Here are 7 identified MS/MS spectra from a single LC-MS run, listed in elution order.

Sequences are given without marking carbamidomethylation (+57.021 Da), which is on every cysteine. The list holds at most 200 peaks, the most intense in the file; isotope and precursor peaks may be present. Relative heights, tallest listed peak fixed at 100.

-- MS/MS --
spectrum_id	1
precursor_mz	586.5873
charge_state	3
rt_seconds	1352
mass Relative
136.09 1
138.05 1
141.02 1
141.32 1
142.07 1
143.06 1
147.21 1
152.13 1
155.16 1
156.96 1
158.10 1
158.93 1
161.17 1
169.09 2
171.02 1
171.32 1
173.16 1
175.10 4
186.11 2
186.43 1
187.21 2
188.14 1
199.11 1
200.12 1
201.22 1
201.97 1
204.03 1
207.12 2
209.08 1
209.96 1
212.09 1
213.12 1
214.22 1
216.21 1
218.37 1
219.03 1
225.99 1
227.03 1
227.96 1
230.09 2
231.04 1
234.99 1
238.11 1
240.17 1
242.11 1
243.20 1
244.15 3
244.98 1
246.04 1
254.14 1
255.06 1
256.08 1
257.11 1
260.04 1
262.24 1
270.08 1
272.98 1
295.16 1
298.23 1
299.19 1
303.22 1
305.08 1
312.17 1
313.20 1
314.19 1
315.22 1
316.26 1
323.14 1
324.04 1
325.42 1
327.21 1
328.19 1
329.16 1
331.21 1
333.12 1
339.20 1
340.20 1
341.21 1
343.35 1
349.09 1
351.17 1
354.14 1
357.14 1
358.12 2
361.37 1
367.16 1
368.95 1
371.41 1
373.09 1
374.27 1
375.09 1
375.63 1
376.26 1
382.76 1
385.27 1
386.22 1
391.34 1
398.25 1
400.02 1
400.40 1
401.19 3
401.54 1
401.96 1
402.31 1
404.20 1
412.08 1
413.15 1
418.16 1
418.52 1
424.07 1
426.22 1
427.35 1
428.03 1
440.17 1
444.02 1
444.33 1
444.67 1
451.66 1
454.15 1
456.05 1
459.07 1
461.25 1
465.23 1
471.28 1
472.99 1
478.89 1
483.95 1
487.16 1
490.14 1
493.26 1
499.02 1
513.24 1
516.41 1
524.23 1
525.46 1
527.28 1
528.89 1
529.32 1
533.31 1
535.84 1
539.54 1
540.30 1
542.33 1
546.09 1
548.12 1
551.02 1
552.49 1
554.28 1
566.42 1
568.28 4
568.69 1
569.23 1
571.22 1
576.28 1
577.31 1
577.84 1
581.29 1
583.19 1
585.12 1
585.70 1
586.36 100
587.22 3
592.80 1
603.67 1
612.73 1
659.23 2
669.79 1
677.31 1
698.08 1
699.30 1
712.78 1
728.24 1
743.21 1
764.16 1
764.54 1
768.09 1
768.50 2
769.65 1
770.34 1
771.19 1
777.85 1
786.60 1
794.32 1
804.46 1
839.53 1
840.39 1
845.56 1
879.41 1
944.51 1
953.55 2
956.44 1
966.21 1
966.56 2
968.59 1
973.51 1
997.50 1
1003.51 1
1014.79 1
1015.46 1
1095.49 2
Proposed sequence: GQSFNEESDSTDSAKR
Estimated confidence: 0.99
Theoretical neutral mass: 1756.7500 Da
Explained intensity: 7%
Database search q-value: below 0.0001
From protein: PDZ domain-containing protein (AB1Y20_012780, A0AB34IKC4)
Residues: 35-50
Organism: Prymnesium parvum
Assigned peaks: 175.10 y1+ | 303.22 y2+ | 374.27 y3+ | 461.25 y4+ | 576.28 y5+ | 677.31 y6+ | 966.56 y9+ | 483.95 y9++ | 1095.49 y10+ | 669.79 y12++ | 186.11 b2+ | 169.09 b2-NH3+

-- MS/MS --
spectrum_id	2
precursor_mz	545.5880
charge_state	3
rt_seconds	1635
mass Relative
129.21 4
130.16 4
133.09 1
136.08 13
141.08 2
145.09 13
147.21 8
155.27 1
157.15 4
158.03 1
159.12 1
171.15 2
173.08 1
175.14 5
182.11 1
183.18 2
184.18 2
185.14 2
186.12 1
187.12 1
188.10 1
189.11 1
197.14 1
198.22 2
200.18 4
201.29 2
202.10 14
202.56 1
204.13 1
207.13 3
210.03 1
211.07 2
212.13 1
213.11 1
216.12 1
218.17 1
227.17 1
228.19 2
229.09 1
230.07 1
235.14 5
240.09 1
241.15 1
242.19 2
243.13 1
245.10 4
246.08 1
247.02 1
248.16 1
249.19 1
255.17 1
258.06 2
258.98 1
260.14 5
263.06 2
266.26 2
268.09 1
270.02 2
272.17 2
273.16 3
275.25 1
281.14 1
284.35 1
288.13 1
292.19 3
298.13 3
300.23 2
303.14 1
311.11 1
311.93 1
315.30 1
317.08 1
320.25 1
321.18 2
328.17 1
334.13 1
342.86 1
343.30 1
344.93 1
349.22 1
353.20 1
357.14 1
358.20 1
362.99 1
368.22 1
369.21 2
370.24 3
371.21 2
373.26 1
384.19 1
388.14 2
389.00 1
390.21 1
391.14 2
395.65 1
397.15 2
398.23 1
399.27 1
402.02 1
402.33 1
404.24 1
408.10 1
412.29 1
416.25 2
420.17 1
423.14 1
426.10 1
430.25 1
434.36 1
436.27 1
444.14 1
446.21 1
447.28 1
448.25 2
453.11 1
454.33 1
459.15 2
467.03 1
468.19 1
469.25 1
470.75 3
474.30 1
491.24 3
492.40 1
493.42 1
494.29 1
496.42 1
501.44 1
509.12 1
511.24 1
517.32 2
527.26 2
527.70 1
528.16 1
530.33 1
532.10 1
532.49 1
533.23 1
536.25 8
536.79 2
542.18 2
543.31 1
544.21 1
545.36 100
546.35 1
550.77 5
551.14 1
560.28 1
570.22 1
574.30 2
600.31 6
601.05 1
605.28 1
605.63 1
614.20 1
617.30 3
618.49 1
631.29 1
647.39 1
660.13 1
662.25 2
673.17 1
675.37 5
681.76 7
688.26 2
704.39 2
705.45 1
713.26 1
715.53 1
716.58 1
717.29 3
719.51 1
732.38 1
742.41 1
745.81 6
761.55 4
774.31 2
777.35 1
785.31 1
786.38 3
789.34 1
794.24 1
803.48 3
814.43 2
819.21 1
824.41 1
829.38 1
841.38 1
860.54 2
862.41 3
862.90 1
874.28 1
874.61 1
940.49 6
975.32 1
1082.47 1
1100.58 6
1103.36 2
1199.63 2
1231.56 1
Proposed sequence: SGGAYVCHQTGEQIK
Estimated confidence: 0.99
Theoretical neutral mass: 1633.7519 Da
Explained intensity: 28%
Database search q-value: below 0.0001
From protein: glutamine--tRNA ligase (AB1Y20_008785, A0AB34ITD5)
Residues: 227-241
Organism: Prymnesium parvum
Assigned peaks: 147.21 y1+ | 260.14 y2+ | 388.14 y3+ | 517.32 y4+ | 574.30 y5+ | 675.37 y6+ | 803.48 y7+ | 402.33 y7++ | 940.49 y8+ | 470.75 y8++ | 1100.58 y9+ | 550.77 y9++ | 1199.63 y10+ | 600.31 y10++ | 681.76 y11++ | 717.29 y12++ | 745.81 y13++ | 774.31 y14++ | 145.09 b2+ | 202.10 b3+ | 273.16 b4+ | 436.27 b5+ | 688.26 b13++ | 242.19 y2-H2O+ | 370.24 y3-H2O+ | 255.17 b4-H2O+ | 245.10 a4+ | 136.08 imm Y | 389.00 y3+ M+1

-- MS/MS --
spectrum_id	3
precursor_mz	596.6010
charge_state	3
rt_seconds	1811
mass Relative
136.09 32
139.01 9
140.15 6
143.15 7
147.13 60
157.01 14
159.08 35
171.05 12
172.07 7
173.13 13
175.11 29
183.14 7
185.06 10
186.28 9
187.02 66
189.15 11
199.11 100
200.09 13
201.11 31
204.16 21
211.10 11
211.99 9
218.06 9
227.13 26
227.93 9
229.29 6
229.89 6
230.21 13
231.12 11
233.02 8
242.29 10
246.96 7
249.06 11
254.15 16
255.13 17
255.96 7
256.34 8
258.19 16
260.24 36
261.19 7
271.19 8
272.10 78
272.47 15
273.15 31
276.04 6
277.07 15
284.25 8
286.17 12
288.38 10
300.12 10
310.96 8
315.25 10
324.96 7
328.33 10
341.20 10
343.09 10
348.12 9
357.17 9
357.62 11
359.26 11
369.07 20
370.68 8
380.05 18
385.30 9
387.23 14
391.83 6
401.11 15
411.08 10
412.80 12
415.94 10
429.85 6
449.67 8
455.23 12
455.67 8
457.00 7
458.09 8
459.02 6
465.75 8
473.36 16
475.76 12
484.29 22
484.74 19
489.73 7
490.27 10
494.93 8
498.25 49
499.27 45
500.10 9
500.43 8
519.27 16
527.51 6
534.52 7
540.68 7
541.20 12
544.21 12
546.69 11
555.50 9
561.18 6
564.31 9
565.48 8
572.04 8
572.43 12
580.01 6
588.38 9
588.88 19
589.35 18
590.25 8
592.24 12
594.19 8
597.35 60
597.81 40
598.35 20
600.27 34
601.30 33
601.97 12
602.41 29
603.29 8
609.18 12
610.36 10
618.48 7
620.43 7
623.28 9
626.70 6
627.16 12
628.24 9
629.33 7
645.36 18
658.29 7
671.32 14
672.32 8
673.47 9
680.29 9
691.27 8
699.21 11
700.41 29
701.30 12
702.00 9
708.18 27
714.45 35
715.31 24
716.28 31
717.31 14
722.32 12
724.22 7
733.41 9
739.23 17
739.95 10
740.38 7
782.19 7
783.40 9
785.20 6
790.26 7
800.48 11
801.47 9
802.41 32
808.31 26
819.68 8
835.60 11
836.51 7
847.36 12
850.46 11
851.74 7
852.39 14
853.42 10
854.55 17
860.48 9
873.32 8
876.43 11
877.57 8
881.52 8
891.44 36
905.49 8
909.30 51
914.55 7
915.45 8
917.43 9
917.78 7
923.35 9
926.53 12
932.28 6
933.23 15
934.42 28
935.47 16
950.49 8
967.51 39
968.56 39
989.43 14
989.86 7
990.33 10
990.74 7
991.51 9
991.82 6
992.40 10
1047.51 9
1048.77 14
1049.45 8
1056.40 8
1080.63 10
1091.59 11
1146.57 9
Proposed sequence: DRAEQVTGGCSEPEPR
Estimated confidence: 0.99
Theoretical neutral mass: 1786.7904 Da
Explained intensity: 12%
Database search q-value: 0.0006
From protein: CSD domain-containing protein (AB1Y20_008758, A0AB34ITB0)
Residues: 138-153
Organism: Prymnesium parvum
Assigned peaks: 175.11 y1+ | 401.11 y3+ | 201.11 y3++ | 498.25 y4+ | 714.45 y6+ | 494.93 y9++ | 343.09 b3+ | 600.27 b5+ | 914.55 b9+ | 455.23 b4-NH3+ | 783.40 b7-NH3+ | 254.15 b2-H2O+ or y2-H2O+ | 255.13 b2-NH3+ or y2-NH3+ | 272.10 b2+ or y2+

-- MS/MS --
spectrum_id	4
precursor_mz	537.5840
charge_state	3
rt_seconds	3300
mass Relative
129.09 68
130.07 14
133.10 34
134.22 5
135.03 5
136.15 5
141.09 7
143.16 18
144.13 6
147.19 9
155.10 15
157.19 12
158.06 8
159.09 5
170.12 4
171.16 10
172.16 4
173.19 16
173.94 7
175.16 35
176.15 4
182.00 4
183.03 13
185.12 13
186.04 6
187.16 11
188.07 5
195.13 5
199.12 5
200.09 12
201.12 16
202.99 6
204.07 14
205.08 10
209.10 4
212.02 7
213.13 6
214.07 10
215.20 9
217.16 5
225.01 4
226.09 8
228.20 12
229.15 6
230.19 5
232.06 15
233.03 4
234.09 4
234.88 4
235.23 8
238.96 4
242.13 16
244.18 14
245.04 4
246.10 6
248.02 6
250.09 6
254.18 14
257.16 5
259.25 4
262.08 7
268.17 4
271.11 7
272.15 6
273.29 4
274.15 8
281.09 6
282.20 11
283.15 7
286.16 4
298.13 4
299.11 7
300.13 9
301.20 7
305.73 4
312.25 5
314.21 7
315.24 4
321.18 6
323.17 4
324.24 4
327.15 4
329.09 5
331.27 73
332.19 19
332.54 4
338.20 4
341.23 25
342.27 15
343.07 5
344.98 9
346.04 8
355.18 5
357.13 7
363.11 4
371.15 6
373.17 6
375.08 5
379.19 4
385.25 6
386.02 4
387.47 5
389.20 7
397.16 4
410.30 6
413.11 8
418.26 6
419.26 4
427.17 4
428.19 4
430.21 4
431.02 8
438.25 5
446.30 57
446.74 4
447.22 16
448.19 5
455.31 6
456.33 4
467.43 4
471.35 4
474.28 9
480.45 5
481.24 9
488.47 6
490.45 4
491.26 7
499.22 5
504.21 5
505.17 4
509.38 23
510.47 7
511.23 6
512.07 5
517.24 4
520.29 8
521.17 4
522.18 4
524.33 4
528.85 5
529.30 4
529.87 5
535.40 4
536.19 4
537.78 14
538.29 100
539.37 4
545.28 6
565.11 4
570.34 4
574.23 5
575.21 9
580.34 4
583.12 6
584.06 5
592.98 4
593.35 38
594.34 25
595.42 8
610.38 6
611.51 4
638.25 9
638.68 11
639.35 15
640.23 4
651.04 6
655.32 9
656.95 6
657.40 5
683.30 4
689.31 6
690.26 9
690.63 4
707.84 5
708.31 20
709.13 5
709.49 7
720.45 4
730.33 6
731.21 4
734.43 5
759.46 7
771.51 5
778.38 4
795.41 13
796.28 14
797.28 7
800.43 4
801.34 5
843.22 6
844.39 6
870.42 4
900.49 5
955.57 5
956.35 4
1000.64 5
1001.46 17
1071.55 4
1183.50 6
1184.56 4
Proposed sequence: EAVKVECSDFDGVR
Estimated confidence: 0.99
Theoretical neutral mass: 1609.7406 Da
Explained intensity: 21%
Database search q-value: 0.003
From protein: Arp2/3 complex 34 kDa subunit (AB1Y20_023017, A0AB34JCU1)
Residues: 34-47
Organism: Prymnesium parvum
Assigned peaks: 175.16 y1+ | 274.15 y2+ | 331.27 y3+ | 446.30 y4+ | 593.35 y5+ | 708.31 y6+ | 795.41 y7+ | 1183.50 y10+ | 201.12 b2+ | 300.13 b3+ | 157.19 y1-H2O+ | 314.21 y3-NH3+ | 282.20 b3-H2O+ | 410.30 b4-H2O+ | 509.38 b5-H2O+ | 639.35 b6-NH3+ | 510.47 b5-H2O+ M+1 | 640.23 b6-NH3+ M+1 | 709.13 y6+ M+1 | 1184.56 y10+ M+1

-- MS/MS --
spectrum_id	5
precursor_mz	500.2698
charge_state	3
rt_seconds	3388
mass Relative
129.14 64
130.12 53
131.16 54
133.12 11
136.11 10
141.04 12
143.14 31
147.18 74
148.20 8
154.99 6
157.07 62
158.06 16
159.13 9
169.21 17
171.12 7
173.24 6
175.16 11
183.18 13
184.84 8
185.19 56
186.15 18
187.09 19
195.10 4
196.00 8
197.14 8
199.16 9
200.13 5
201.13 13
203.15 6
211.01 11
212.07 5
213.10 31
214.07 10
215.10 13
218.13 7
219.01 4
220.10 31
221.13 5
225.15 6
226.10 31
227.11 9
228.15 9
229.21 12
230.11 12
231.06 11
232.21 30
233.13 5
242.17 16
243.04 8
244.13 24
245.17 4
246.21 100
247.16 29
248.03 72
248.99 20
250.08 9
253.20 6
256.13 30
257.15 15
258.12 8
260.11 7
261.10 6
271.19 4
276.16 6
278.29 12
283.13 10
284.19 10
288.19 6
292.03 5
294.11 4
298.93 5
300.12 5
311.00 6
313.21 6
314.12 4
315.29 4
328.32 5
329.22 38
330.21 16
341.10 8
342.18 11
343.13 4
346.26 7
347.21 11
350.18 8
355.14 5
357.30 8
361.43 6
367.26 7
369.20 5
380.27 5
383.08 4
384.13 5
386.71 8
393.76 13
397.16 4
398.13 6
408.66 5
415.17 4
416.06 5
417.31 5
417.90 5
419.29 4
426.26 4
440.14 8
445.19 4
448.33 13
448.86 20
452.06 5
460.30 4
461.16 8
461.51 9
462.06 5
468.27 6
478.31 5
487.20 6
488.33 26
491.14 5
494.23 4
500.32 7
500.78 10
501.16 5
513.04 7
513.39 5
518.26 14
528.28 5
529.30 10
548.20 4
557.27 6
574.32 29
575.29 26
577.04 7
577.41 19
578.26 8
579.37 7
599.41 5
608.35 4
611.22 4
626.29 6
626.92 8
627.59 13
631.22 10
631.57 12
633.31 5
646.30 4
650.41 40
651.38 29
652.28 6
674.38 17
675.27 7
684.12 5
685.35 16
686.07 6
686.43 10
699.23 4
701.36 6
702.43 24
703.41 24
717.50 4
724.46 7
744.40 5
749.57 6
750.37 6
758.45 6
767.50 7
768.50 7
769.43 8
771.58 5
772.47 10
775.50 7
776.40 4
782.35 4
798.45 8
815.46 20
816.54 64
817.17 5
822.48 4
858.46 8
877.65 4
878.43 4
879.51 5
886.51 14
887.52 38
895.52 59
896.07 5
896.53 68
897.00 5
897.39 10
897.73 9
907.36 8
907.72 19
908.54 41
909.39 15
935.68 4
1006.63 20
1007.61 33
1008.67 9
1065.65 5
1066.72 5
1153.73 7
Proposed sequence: SCVSGIPIRPADVK
Estimated confidence: 0.99
Theoretical neutral mass: 1497.7973 Da
Explained intensity: 21%
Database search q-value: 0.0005
From protein: Uncharacterized protein (AB1Y20_018509, A0AB34JRM8)
Residues: 527-540
Organism: Prymnesium parvum
Assigned peaks: 147.18 y1+ | 246.21 y2+ | 529.30 y5+ | 685.35 y6+ | 798.45 y7+ | 895.52 y8+ | 448.33 y8++ | 1065.65 y10+ | 248.03 b2+ | 347.21 b3+ | 491.14 b5+ | 701.36 b7+ | 627.59 b12++ | 129.14 y1-H2O+ | 228.15 y2-H2O+ | 229.21 y2-NH3+ | 329.22 b3-H2O+ | 220.10 a2+

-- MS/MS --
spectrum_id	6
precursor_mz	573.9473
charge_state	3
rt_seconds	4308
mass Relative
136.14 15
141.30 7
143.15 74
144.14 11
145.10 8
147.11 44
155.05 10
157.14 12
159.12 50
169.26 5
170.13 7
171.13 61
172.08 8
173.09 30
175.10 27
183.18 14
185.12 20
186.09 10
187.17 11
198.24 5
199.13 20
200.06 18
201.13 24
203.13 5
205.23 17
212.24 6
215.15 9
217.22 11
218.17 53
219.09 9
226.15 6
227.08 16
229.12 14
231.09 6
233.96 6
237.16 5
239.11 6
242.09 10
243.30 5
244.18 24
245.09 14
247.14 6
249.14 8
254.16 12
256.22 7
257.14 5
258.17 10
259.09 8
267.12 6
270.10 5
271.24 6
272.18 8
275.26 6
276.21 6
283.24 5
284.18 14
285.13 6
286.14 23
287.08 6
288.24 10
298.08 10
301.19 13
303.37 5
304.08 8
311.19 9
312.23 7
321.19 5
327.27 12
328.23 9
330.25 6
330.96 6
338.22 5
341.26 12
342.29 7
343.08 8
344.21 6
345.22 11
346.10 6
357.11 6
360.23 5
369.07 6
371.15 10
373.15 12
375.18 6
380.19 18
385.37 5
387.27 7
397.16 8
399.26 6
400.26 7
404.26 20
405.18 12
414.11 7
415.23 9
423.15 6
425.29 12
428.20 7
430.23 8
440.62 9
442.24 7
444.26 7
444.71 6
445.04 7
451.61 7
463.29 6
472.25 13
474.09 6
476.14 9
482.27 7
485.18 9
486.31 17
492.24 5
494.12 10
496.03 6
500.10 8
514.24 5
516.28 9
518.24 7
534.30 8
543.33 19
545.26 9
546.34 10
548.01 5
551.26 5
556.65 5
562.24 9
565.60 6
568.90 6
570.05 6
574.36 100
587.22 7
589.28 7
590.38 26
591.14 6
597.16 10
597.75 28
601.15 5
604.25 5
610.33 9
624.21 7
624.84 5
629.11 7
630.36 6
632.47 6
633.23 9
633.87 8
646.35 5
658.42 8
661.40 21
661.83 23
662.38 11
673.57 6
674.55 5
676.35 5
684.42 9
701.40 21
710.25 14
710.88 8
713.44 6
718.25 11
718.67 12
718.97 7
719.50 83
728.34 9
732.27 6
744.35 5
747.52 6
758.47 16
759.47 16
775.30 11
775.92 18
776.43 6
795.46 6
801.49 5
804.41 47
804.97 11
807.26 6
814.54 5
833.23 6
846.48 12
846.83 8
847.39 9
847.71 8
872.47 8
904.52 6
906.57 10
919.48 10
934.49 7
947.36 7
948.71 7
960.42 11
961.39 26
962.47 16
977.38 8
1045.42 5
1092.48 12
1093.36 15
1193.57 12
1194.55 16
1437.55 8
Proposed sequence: LGIDGATMDKQWGEAK
Estimated confidence: 0.99
Theoretical neutral mass: 1718.8298 Da
Explained intensity: 23%
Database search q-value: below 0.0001
From protein: Nucleoside-diphosphate kinase (AB1Y20_009877, A0AB34K7T1)
Residues: 317-332
Organism: Prymnesium parvum
Assigned peaks: 147.11 y1+ | 218.17 y2+ | 404.26 y4+ | 590.38 y5+ | 846.48 y7+ | 961.39 y8+ | 1092.48 y9+ | 1193.57 y10+ | 597.75 y10++ | 661.40 y12++ | 718.97 y13++ | 775.30 y14++ | 171.13 b2+ | 284.18 b3+ | 399.26 b4+ | 380.19 b8++ | 201.13 y2-NH3+ | 610.33 b7-H2O+ | 143.15 a2+ | 256.22 a3+ | 159.12 imm W | 962.47 y8+ M+1

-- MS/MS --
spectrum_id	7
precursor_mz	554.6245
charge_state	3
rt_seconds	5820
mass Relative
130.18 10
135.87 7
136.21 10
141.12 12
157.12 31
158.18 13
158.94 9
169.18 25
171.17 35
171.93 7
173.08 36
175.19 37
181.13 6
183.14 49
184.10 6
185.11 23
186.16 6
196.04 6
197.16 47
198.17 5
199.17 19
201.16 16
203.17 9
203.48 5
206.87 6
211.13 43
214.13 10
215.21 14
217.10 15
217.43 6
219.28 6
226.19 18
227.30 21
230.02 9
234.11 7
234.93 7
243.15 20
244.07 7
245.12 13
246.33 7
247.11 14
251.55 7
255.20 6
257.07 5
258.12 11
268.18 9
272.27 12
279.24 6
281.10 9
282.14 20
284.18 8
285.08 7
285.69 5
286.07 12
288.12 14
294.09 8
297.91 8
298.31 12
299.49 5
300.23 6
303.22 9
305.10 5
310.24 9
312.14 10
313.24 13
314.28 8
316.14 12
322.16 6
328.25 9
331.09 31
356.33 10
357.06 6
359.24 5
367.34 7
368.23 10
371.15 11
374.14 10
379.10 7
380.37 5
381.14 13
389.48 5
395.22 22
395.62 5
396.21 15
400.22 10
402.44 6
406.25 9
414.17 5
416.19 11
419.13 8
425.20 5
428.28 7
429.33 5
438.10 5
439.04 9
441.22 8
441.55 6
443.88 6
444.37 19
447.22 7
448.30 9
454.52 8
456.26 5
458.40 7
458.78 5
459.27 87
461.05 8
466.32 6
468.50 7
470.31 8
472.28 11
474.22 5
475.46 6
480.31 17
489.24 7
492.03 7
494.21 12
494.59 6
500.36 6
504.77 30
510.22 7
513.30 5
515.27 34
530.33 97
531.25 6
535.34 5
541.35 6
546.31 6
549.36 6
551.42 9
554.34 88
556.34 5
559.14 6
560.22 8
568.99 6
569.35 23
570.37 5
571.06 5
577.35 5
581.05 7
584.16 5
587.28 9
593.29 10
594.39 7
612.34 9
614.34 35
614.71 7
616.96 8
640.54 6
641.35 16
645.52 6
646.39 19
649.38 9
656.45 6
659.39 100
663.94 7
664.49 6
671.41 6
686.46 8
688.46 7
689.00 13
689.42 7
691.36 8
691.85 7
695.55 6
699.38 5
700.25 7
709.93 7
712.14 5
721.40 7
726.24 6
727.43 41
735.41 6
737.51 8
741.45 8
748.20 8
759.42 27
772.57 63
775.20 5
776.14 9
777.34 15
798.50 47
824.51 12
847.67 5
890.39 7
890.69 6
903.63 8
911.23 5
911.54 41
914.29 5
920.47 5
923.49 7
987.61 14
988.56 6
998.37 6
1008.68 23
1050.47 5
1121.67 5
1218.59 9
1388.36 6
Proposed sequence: TTQIPAFMLEAGVQR
Estimated confidence: 0.99
Theoretical neutral mass: 1660.8607 Da
Explained intensity: 24%
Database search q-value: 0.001
From protein: RNA helicase (AB1Y20_010752, A0AB34IPE3)
Residues: 78-92
Organism: Prymnesium parvum
Assigned peaks: 175.19 y1+ | 303.22 y2+ | 459.27 y4+ | 530.33 y5+ | 659.39 y6+ | 772.57 y7+ | 903.63 y8+ | 1050.47 y9+ | 1121.67 y10+ | 1218.59 y11+ | 203.17 b2+ | 331.09 b3+ | 444.37 b4+ | 541.35 b5+ | 612.34 b6+ | 759.42 b7+ | 890.39 b8+ | 157.12 y1-H2O+ | 641.35 y6-H2O+ | 185.11 b2-H2O+ | 593.29 b11-H2O++ | 531.25 y5+ M+1

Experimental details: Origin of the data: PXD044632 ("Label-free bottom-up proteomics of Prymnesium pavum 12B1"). Organism of origin: Prymnesium parvum. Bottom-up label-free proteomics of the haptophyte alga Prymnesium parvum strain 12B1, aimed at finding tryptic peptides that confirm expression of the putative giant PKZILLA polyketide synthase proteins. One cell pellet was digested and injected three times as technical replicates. Experimental condition: strain: 12B1; material: lyophilized cell pellet; extract: tryptic peptides (urea/SDS lysate). Protein cleavage by trypsin. The instrument was Orbitrap Fusion, and the fragmentation method was HCD. MS2 resolution: low (0.5 m/z tolerance).